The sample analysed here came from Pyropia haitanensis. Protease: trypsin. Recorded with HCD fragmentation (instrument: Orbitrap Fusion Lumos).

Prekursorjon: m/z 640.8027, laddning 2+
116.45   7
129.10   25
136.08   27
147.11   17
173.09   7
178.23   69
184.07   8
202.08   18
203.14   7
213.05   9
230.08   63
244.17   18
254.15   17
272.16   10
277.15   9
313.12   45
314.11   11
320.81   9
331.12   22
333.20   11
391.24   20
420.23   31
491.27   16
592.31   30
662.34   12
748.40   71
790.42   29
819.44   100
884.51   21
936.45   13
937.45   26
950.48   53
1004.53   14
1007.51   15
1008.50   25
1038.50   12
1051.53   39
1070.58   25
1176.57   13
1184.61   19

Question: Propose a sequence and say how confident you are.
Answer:
- NDTMAGVTASWK	very high, 99%

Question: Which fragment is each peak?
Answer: y1+ +K at 147.11; y2+ +W at 333.20; y3+ +S at 420.23; y4+ +A at 491.27; y5+ +T at 592.31; y7+ +GV at 748.40; y8+ +A at 819.44; y9+ +M at 950.48; y10+ +T at 1051.53; b2+ +ND at 230.08; b3+ +T at 331.12; y1-H2O+ at 129.10; b2-NH3+ at 213.05; b3-H2O+ at 313.12; a2+ at 202.08; internal-TA at 173.09; internal-VTA-H2O at 254.15; internal-VTA at 272.16

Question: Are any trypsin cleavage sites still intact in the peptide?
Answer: No missed cleavages.

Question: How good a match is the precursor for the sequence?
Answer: That is an error of +3.2 ppm, since the calculated m/z is 640.8006.

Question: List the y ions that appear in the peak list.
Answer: y1, y2, y3, y4, y5, y7, y8, y9 and y10.

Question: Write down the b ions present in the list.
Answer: b2 and b3.